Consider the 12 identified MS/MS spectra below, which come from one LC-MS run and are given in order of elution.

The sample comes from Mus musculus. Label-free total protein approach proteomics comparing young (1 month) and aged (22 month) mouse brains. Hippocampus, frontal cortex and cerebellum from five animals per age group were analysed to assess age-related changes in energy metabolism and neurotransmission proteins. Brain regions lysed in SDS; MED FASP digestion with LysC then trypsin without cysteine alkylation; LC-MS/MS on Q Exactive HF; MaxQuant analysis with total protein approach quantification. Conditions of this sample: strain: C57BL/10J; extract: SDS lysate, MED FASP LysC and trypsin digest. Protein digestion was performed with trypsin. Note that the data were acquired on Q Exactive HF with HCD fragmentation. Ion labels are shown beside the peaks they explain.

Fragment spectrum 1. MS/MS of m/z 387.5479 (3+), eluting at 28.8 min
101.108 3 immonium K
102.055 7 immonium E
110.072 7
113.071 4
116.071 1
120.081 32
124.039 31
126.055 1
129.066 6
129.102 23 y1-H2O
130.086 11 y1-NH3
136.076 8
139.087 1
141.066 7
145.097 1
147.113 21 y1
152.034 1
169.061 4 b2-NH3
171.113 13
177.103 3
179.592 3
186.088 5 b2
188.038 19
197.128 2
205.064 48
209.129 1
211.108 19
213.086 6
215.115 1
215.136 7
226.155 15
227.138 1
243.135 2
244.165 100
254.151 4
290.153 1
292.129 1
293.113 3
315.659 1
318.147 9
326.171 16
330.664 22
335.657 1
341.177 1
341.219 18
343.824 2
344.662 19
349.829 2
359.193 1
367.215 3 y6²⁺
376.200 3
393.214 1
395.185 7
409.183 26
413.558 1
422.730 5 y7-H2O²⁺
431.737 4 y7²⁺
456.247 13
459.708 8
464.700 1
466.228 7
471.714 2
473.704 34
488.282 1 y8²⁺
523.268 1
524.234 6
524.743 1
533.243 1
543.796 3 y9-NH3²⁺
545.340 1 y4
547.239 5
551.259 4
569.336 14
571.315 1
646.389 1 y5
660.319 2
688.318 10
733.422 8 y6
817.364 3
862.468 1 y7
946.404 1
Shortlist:
1) GQLESTLREK, probability 0.90
Probably co-isolated: SGRSYHEEFNPPK (4+), giving 244.165 [y2], 341.219 [y3], 551.259 [b5], 688.318 [b6], 817.364 [b7], 946.404 [b8]

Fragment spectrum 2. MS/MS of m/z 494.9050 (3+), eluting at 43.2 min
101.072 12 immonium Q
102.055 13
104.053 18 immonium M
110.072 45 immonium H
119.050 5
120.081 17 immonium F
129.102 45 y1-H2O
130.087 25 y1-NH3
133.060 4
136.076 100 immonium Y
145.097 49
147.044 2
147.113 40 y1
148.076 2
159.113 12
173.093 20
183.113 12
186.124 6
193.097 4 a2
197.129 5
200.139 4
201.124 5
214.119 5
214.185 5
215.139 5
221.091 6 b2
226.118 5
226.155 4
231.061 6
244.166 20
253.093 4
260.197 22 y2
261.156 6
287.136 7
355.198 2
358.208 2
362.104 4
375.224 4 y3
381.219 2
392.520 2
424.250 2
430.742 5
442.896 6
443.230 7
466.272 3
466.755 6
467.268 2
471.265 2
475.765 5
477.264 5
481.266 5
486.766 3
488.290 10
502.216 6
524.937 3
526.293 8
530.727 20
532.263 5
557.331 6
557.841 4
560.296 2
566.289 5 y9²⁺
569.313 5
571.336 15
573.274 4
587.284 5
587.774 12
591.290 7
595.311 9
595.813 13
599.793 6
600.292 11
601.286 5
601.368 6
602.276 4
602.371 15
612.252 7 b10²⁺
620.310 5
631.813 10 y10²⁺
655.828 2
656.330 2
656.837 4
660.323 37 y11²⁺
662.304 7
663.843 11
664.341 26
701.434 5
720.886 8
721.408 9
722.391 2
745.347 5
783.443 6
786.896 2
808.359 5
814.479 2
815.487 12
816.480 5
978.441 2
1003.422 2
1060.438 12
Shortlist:
1) YGMFRQGMHDLK, probability 0.99

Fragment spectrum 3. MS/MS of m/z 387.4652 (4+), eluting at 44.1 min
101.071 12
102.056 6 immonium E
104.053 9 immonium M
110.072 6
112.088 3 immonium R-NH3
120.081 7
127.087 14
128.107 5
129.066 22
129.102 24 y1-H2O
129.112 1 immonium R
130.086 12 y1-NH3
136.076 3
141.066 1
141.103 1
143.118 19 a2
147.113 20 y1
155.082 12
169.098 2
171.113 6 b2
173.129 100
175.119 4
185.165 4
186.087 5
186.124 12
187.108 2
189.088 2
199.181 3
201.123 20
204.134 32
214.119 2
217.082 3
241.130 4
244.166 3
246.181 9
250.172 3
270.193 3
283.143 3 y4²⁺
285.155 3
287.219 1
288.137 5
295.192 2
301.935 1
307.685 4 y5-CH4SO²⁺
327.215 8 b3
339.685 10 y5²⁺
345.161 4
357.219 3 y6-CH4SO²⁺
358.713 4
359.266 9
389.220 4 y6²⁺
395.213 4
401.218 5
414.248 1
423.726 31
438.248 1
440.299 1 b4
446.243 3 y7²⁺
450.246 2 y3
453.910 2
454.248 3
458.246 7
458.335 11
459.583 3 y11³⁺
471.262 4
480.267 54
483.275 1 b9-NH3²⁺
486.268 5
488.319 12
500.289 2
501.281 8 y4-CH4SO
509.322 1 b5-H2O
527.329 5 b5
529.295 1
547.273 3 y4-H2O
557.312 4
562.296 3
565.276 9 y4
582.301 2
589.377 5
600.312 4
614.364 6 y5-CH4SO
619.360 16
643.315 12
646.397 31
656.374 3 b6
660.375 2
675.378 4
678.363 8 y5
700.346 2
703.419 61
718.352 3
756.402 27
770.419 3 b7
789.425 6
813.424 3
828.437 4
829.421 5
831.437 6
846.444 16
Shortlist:
1) GIRLSENVIDRM[Oxidation]K, probability 0.99
Probably co-isolated: AGGMVLVK (2+), giving 129.066 [b2], 186.087 [b3], 246.181 [y2], 359.266 [y3], 458.335 [y4], 589.377 [y5], 646.397 [y6], 703.419 [y7]

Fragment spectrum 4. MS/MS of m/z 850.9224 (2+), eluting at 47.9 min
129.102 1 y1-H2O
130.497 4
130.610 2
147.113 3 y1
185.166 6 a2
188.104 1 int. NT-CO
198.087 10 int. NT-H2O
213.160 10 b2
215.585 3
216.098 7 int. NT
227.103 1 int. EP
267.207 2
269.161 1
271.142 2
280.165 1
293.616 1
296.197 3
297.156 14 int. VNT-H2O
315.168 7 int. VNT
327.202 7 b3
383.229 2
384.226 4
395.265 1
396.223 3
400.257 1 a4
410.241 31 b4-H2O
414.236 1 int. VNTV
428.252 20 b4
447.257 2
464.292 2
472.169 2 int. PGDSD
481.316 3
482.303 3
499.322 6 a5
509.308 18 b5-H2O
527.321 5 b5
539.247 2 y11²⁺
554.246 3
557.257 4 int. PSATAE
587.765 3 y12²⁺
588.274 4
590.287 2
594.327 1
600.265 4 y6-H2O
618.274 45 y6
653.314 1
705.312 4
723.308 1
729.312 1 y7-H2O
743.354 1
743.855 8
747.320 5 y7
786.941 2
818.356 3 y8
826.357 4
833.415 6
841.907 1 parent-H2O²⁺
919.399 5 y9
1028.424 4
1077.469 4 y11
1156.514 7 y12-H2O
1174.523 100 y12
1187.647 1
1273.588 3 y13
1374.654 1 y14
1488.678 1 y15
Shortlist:
1) LVNTVPSATAEPGDSDK, probability 0.99

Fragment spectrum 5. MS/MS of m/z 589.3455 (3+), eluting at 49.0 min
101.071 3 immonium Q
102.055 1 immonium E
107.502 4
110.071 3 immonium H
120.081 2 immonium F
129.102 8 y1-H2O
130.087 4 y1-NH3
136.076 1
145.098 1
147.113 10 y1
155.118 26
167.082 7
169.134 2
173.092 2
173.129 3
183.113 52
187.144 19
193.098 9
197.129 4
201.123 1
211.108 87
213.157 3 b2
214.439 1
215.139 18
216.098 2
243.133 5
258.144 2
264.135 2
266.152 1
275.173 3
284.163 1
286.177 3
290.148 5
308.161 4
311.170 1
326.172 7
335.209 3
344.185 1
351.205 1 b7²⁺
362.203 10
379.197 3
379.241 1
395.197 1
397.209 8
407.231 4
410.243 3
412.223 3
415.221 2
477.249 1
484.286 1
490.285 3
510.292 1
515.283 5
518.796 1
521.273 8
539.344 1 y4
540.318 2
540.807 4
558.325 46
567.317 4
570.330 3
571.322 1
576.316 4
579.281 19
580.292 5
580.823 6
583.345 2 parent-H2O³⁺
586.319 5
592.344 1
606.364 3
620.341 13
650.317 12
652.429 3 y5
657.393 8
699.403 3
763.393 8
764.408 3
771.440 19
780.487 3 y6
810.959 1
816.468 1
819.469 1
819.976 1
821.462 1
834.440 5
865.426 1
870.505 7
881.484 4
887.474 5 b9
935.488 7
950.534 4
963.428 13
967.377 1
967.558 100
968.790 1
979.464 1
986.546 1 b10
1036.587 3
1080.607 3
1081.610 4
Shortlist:
1) VIGRGAFGEVQLVRHK, probability 0.90
Probably co-isolated: EITALAPSTM[Oxidation]K (2+), giving 243.133 [b2], 344.185 [b3], 395.197 [y3], 415.221 [b4], 579.281 [y5], 650.317 [y6], 834.440 [y8], 935.488 [y9]

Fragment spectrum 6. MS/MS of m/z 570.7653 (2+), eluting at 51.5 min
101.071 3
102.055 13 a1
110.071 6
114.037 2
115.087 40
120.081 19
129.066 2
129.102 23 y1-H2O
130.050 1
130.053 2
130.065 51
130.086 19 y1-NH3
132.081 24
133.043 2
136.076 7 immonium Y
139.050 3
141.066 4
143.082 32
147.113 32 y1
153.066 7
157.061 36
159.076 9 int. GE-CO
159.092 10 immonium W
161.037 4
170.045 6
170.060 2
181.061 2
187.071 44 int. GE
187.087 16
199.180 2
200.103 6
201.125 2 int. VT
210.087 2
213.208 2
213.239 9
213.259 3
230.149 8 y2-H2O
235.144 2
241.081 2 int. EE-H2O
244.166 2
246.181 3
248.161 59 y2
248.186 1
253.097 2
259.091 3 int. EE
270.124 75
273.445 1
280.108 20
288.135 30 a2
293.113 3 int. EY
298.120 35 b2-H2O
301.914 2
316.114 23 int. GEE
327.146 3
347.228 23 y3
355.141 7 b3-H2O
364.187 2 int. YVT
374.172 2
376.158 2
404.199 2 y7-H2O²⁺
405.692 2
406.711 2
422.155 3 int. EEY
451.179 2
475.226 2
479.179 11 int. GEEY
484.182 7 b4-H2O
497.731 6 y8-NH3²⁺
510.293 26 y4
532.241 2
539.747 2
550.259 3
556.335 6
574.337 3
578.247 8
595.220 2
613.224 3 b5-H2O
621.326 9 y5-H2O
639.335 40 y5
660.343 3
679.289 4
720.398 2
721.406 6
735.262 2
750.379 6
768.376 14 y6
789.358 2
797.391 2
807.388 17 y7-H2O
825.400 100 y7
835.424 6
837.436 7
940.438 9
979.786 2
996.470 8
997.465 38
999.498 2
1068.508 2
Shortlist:
1) EWGEEYVTK, probability 0.99

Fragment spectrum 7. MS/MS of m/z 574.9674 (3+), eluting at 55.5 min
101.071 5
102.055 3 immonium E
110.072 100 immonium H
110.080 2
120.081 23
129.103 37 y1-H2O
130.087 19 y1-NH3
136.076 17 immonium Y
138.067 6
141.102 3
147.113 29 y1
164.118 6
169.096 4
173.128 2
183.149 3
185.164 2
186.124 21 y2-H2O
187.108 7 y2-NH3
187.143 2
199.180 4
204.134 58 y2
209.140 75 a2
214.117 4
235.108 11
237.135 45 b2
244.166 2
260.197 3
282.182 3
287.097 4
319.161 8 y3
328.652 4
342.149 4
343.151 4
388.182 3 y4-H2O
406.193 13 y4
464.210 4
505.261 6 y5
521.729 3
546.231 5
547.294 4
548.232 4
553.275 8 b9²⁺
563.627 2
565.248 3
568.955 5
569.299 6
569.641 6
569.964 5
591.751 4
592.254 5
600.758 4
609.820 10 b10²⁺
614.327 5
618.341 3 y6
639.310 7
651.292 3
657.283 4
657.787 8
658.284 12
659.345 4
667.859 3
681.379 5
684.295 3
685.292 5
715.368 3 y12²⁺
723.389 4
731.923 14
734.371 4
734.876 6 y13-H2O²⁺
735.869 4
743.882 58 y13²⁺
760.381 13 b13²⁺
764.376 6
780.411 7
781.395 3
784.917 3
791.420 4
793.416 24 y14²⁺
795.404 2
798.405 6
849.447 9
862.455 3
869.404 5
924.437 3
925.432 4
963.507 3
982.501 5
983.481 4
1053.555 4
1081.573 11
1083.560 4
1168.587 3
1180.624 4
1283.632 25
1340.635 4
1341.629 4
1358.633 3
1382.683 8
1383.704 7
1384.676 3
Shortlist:
1) HVGYSYRLEIVSDGK, probability 0.99

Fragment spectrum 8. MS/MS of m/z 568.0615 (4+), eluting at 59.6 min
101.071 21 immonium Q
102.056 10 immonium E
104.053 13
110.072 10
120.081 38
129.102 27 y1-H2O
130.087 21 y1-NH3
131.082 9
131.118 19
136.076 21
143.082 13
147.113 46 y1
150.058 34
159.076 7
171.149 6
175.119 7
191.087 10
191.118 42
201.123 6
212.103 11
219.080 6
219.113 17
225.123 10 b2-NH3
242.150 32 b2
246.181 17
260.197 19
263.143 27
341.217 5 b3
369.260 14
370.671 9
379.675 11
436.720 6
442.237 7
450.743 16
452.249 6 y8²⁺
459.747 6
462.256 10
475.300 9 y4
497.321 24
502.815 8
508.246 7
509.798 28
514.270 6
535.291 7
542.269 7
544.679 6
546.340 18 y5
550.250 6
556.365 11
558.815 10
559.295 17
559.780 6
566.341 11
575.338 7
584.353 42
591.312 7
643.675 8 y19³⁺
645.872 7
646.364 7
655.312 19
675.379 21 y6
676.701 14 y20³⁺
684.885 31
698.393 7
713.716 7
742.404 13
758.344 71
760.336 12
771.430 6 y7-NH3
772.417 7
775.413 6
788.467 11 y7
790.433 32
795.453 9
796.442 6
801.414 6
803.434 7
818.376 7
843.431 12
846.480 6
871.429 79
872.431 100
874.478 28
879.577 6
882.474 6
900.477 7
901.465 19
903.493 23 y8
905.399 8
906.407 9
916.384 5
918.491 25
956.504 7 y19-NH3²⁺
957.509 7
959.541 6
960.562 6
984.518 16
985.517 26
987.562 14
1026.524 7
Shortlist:
1) LQVVGRAGTGVDNVDLEAATRK, probability 0.90
Probably co-isolated: AFQNTLSDLK (2+), giving 219.113 [b2], 260.197 [y2], 462.256 [y4], 575.338 [y5], 790.433 [y7], 918.491 [y8]

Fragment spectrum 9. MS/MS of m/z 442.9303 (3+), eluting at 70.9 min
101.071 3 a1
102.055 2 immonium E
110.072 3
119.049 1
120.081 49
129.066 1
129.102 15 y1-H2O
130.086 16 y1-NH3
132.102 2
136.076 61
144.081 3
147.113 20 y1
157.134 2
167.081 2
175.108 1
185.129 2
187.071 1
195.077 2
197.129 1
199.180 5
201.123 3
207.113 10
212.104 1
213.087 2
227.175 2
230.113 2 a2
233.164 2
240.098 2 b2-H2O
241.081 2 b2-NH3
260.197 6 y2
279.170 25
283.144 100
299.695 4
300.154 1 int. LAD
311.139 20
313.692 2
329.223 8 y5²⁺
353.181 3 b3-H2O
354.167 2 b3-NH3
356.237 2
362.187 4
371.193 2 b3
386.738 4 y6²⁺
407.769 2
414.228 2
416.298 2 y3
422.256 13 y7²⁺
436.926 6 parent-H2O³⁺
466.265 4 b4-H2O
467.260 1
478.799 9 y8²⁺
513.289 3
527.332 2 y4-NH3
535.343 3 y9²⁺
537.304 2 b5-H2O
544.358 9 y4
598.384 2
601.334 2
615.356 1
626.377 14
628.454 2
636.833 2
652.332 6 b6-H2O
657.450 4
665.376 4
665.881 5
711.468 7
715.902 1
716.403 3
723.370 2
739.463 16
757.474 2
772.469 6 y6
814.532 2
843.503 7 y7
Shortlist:
1) QELLADIQRLK, probability 0.99

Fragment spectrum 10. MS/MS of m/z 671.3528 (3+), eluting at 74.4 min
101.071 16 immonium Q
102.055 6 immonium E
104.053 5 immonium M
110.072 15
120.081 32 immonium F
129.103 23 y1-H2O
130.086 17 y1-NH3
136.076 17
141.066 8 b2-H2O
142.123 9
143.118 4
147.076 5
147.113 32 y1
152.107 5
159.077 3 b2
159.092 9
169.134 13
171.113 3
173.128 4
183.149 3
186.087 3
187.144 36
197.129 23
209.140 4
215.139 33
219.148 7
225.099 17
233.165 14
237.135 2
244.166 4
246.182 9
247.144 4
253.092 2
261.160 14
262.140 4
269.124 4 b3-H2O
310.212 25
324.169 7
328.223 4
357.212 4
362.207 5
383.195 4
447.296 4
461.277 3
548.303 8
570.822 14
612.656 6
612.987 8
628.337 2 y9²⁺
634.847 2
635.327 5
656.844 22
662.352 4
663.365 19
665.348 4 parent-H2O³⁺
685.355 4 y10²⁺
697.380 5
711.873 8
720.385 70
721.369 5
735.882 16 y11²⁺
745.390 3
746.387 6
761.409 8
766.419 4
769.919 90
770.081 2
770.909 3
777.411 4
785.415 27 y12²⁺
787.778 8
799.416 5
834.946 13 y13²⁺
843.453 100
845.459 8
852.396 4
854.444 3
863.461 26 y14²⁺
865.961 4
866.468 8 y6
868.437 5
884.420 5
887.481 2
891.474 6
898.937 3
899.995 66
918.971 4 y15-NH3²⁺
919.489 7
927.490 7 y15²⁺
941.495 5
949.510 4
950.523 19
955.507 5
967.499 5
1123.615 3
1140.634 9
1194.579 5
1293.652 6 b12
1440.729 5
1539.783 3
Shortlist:
1) GTQGVVTNFEIFRMREK, probability 0.99
Probably co-isolated: LTLFVNGQPRPLESSQVK (3+), giving 215.139 [b2], 246.182 [y2], 328.223 [b3], 548.303 [y5], 887.481 [y8], 1140.634 [y10]

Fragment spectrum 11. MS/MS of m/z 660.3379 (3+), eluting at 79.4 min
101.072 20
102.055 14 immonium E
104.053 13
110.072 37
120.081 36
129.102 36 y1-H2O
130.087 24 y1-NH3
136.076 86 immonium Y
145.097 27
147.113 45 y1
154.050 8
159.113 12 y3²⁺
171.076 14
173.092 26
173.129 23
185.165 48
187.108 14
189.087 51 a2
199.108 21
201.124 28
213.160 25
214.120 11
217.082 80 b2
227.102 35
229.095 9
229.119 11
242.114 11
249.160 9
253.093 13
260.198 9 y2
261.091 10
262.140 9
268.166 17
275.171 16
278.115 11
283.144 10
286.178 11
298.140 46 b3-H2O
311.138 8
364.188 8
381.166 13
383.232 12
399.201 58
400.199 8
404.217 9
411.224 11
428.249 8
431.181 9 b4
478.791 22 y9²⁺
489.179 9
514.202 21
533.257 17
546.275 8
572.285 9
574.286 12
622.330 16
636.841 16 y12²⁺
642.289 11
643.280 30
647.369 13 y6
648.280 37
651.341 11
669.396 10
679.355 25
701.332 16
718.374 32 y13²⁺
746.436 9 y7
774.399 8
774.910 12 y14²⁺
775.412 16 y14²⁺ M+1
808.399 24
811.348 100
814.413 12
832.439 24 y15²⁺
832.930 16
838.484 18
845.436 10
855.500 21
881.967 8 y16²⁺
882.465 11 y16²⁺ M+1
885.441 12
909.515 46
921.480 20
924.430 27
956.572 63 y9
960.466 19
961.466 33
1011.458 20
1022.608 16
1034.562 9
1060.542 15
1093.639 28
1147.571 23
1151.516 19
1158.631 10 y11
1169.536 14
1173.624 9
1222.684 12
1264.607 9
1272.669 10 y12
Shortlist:
1) SEVDLYNSDPLVCRAGLK, probability 0.99

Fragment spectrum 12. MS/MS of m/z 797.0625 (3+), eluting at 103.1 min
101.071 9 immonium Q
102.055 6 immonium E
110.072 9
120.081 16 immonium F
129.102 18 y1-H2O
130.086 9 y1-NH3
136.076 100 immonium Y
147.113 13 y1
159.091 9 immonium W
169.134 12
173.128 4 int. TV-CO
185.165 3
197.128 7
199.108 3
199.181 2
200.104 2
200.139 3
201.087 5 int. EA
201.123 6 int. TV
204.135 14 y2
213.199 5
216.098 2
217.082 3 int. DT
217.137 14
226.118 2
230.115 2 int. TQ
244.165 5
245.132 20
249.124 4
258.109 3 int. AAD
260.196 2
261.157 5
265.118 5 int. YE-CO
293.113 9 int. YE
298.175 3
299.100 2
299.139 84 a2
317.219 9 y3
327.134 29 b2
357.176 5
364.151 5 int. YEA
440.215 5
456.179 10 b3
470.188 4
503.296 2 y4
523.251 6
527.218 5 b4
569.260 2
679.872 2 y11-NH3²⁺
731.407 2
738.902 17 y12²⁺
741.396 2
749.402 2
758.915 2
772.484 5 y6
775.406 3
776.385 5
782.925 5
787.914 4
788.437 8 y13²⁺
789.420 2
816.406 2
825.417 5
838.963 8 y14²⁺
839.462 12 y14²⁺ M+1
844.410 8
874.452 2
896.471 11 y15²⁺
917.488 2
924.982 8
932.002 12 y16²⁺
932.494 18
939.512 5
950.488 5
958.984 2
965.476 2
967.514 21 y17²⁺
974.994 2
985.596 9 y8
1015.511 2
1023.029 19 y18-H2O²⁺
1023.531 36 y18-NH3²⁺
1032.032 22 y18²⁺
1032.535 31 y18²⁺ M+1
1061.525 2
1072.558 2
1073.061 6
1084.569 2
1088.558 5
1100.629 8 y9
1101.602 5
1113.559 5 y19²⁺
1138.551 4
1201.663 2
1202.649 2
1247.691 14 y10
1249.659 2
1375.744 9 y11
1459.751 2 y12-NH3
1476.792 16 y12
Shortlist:
1) YYEAADTVTQFDNVRLWLGK, probability 0.90